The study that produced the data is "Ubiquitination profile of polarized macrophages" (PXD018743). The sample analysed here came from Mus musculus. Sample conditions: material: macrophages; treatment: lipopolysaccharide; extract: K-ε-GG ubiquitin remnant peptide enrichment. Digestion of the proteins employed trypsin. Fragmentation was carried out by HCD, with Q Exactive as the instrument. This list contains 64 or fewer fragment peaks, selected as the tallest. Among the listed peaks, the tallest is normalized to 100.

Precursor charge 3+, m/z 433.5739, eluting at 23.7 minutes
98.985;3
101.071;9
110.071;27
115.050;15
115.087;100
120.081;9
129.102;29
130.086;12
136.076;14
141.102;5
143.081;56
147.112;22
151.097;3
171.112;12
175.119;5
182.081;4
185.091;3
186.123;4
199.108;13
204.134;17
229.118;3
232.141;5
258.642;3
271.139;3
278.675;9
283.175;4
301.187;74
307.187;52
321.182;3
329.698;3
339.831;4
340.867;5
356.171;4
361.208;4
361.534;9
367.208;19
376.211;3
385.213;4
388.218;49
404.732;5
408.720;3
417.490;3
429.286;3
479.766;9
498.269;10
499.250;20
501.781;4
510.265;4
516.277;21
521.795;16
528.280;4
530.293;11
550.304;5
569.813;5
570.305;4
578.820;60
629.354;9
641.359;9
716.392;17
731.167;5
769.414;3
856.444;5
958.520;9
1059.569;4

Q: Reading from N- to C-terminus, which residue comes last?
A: K (lysine).

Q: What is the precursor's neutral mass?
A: Neutral mass = 3 × (m/z − 1.00728) = 1297.700 Da.

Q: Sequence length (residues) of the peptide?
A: Peptide length = 12 residues.

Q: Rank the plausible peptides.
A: AAPTK(gg)SLQSPGK (prob. 99%)

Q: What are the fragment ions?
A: 101.071 [immonium Q]; 115.087 [a2]; 129.102 [y1-H2O]; 130.086 [y1-NH3]; 143.081 [b2]; 147.112 [y1]; 151.097 [y3^2]; 171.112 [PT-CO internal]; 185.091 [SP internal]; 186.123 [y2-H2O]; 199.108 [PT internal]; 204.134 [y2]; 258.642 [y5^2]; 283.175 [y3-H2O]; 301.187 [y3]; 388.218 [y4]; 479.766 [y8^2]; 498.269 [y5-H2O]; 499.250 [y5-NH3]; 516.277 [y5]; 528.280 [PTK(gg)S internal]; 530.293 [y9^2]; 569.813 [y10-H2O^2]; 570.305 [y10-NH3^2]; 578.820 [y10^2]; 629.354 [y6]; 641.359 [PTK(gg)SL internal]; 716.392 [y7]; 769.414 [PTK(gg)SLQ internal]; 958.520 [y8]; 1059.569 [y9]

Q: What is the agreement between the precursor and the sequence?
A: Theoretical m/z = 433.5736, thus error = +0.7 ppm.

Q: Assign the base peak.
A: That's a2 at m/z 115.087, in other words the first 2 residues (AA), charge 1+, minus CO.

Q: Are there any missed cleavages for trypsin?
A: None.